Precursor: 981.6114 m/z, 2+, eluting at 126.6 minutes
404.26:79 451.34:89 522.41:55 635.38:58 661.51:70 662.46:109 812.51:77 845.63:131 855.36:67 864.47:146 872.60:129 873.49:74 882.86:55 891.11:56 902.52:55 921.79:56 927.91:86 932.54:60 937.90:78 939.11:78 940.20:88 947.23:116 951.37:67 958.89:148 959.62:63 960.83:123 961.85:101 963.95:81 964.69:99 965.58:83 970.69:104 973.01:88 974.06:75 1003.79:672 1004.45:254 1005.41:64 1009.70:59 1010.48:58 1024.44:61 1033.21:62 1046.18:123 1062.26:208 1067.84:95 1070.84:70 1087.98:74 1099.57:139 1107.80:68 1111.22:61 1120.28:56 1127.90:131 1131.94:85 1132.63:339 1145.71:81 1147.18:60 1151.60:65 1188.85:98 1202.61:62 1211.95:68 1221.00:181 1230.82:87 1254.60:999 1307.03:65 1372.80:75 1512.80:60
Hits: {"[TMTpro]-VSVAGGTQPLLLAK[TMTpro]": "fairly high"}
Intensity explained: 12%
Bond coverage: 7 of 13
Protein's organism: Homo sapiens
Order not shown by the fragments: S2-V3, G5-Q8, P9-L11
Annotated peaks:
| m/z | ion |
|---|---|
| 404.26 | b1 |
| 451.34 | y1 |
| 522.41 | y2 |
| 635.38 | y3 |
| 661.51 | b4 |
| 958.89 | y6 |
| 1004.45 | b8 |
| 1005.41 | b8+i |
| 1372.80 | y11 |

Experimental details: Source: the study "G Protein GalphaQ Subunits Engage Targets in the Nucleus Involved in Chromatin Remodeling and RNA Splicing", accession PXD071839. The sample analysed here came from Homo sapiens. Sample conditions: strain: HEK293A; material: cells; extract: streptavidin pulldown of biotinylated proteins; multiplexed conditions: Galphaq(Q209L)-TurboID, Galphaq(wild type)-TurboID, TurboID-CaaX control. The digestion used trypsin. Precursors were fragmented using CID; instrument: Orbitrap Fusion. Fragment m/z values are accurate only to about 0.5.